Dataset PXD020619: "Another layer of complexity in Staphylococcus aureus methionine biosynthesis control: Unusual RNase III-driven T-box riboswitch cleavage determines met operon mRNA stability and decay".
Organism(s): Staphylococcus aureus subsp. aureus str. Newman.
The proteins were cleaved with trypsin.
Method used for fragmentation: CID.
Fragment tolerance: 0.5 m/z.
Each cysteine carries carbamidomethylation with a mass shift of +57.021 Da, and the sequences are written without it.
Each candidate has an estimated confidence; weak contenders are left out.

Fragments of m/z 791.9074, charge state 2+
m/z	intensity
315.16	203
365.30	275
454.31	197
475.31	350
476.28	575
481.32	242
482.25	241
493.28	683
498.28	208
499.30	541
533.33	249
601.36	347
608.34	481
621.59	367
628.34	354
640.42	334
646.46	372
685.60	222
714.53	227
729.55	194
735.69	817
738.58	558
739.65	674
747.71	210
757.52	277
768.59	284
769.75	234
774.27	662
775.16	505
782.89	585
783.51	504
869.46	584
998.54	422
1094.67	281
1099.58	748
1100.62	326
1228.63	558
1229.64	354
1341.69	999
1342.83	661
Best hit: IKLETETQNYSTR
Confidence: 0.99
Modified residues: none
Matched intensity: 41%
Protein: Transcription termination factor Rho (rho, A0A0H3KHZ8)
Organism: Staphylococcus aureus
Neutral mass: 1581.800 Da
Order taken from the database: N9-R13
Ion assignments: y5 (640.42) | y6 +Q (768.59) | y7 +T (869.46) | y8 +E (998.54) | y9 +T (1099.58) | y10 +E (1228.63) | y11 +L (1341.69) | y12^2 +K (735.69) | b6 (714.53) | p-18^2 (782.89) | y9 13C (1100.62) | y10 13C (1229.64) | y11 13C (1342.83)